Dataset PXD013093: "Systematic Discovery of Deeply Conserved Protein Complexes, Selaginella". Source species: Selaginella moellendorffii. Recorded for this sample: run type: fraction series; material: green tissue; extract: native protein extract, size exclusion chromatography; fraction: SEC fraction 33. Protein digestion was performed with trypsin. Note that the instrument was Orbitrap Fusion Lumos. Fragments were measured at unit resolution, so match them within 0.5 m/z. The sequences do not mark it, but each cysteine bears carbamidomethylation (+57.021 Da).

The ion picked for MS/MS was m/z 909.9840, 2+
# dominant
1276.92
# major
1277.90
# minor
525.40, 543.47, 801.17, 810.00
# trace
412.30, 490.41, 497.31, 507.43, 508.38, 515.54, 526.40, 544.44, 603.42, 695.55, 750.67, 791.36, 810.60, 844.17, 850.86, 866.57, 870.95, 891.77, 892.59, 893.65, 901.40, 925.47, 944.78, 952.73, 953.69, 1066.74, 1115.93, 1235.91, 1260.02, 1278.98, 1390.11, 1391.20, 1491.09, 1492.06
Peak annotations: 603.42 y5; 750.67 y6; 952.73 y8; 1066.74 y9; 1276.92 y11; 1390.11 y12; 810.00 y14^2; 543.47 b5; 1260.02 y11-NH3; 801.17 y14-H2O^2; 525.40 b5-H2O; 544.44 b5 iso1; 953.69 y8 iso1; 1277.90 y11 iso1; 1391.20 y12 iso1
Best candidate: TVQTLPLNSDFLSDLR
How sure: almost certain
Monoisotopic mass: 1817.9523 Da
Precursor error: +0.6 ppm
Intensity explained: 79%
Bond coverage: 7 of 15
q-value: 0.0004
Measured neutral mass: 1817.953 Da
Order not fixed by the main ion series: T1-V2, Q3-T4, P6-L7, S9-D10, L12-R16